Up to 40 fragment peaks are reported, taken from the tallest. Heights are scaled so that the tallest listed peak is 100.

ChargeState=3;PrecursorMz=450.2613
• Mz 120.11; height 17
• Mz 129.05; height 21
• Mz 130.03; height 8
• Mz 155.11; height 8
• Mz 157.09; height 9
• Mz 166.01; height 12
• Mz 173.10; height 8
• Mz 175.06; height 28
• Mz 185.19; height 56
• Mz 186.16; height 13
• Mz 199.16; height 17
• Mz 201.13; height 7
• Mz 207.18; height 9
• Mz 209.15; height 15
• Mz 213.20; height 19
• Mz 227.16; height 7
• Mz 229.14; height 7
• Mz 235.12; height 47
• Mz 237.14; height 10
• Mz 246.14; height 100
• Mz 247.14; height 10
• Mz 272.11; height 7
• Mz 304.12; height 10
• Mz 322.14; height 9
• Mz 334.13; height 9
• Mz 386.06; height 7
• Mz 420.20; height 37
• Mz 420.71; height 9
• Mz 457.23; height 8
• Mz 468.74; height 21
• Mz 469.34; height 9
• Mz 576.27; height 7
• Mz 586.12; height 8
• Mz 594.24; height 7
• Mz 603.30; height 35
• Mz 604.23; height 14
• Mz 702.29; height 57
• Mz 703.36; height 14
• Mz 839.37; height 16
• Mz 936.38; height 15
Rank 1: VLISPHVNKDAR (high)
Monoisotopic mass: 1347.7623 Da; Mass error: -0.2 ppm; Share of listed intensity explained: 65%; Backbone bonds with an ion: 7 of 11; Protein match: Small ribosomal subunit protein uS10 (rpsJ, P0A7R7); Location: 51-62; Precursor neutral mass: 1347.762 Da; Peptide ends: one end was not made by the enzyme
Peak identities: y1-H2O = 157.09; y1 = 175.06; a2 = 185.19; b4^2 = 207.18; b2 = 213.20; y6^3 = 235.12; y2 = 246.14; y7^2 = 420.20; y8^2 = 468.74; y5 = 603.30; y5 iso1 = 604.23; y6 = 702.29; y6 iso1 = 703.36; y7 = 839.37; y8 = 936.38

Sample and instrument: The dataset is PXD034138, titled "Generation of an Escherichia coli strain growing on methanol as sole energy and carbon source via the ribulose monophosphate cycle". The sample was obtained from Escherichia coli. Sample conditions: material: cells. Cleavage enzyme: trypsin. Recorded on Orbitrap Fusion Lumos. Fragment m/z values are accurate only to about 0.5.